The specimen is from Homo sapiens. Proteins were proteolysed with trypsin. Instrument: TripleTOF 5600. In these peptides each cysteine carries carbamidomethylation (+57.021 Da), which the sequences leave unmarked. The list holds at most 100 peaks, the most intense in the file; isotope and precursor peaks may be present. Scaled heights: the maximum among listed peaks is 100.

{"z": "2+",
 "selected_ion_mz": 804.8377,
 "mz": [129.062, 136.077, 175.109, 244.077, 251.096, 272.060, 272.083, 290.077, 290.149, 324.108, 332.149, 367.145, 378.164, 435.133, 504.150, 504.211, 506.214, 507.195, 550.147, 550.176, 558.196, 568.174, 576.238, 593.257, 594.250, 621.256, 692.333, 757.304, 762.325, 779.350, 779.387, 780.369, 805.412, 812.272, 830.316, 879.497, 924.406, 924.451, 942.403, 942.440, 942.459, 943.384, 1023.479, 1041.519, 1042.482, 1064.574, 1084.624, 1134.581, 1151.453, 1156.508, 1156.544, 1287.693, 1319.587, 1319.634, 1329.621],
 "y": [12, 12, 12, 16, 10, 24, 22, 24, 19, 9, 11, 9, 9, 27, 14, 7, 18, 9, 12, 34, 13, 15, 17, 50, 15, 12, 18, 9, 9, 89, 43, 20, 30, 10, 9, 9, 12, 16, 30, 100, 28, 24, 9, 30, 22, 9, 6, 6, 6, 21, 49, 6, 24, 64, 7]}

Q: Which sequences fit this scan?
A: ECYDVYSVSSEDR, confident

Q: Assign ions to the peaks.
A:
imm. Y	136.077
b2	290.077
y2	290.149
b3-H2O	435.133
y4	506.214
b4	568.174
y5-NH3	576.238
y5	593.257
y6	692.333
y7-NH3	762.325
y7	779.350
b6	830.316
y8-H2O	924.406
y8	942.403
y9-H2O	1023.479
y10	1156.508
y11	1319.587

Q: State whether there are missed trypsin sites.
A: Missed sites: 0.

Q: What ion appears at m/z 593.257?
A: m/z 593.257: y5, the last 5 residues (SSEDR), charge 1+.

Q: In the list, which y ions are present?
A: y2, y4, y5, y6, y7, y8, y10 and y11.

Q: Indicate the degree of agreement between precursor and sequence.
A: The deviation from the calculated m/z of 804.8278 is +12.4 ppm.